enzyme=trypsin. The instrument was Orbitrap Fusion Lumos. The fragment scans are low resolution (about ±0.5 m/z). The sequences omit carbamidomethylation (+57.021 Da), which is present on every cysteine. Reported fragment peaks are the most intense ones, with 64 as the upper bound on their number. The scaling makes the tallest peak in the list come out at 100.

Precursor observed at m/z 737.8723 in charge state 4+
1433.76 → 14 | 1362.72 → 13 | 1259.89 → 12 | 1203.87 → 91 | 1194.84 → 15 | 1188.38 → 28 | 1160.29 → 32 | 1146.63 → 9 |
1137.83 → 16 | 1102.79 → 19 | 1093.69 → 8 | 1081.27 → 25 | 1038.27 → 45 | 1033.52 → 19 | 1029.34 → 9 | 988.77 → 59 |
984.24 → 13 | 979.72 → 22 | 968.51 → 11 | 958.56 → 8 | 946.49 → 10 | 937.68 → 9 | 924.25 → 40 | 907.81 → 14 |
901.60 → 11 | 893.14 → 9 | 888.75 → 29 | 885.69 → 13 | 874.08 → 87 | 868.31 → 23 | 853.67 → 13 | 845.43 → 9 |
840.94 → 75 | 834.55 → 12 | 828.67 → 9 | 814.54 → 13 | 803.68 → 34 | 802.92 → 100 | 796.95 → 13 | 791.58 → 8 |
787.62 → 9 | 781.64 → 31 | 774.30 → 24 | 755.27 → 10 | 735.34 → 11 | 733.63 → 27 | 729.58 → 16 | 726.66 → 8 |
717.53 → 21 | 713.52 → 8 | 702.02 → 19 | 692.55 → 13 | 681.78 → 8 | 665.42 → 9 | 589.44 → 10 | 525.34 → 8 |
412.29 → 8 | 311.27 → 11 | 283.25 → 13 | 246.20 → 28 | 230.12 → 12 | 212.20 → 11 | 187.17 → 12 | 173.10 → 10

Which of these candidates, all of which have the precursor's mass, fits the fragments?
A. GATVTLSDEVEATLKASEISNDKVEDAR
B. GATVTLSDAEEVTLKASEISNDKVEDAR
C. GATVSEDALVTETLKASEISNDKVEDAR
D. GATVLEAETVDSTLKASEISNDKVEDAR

Candidate A, GATVTLSDEVEATLKASEISNDKVEDAR.

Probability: 99%
Fragment matches: 246.20 y2 | 589.44 y5 | 946.49 y8 | 1033.52 y9 | 1146.63 y10 | 1362.72 y12 | 1433.76 y13 | 781.64 y14++ | 888.75 y16++ | 924.25 y17++ | 988.77 y18++ | 1038.27 y19++ | 692.55 y19+++ | 1102.79 y20++ | 1160.29 y21++ | 1203.87 y22++ | 802.92 y22+++ | 230.12 b3 | 958.56 b19++ | 787.62 b23+++ | 979.72 y18-H2O++ | 1093.69 y20-H2O++ | 212.20 b3-H2O | 311.27 b4-H2O | 412.29 b5-H2O | 525.34 b6-H2O | 893.14 b18-H2O++ | 717.53 y6 or y13++ | 733.63 p-H2O++++